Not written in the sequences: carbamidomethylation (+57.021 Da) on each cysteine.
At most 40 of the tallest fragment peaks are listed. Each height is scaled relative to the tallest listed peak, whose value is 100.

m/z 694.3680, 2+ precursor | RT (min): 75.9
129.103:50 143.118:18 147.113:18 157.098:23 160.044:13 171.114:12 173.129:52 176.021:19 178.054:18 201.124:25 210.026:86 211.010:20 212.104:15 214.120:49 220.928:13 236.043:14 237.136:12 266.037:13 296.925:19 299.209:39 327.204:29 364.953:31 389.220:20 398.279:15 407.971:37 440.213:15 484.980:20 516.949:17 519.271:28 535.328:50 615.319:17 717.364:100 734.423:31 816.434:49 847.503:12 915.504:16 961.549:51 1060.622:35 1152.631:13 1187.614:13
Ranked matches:
  SLGNTVVPQDVMK (confidence 90%)
Modified residues: none | Formula: C59H102N16O20S | Error: +2.7 ppm | Explained intensity: 30% | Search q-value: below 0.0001 | Neutral mass: 1386.721 Da
Peak annotations:
- 129.103: y1-18
- 147.113: y1
- 173.129: a2
- 201.124: b2
- 440.213: int VPQD
- 717.364: y6
- 816.434: y7
- 915.504: y8
- 1187.614: y11
Apparently also in the isolation window: GVGLVNIAQPYKK, charge 2, m/z 693.91; its peaks: b2 157.098, b3 214.120, b4 327.204, y4 535.328, y6 734.423, y7 847.503, y8 961.549, y9 1060.622

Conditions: Proteolysis: trypsin. MS instrument: Q Exactive.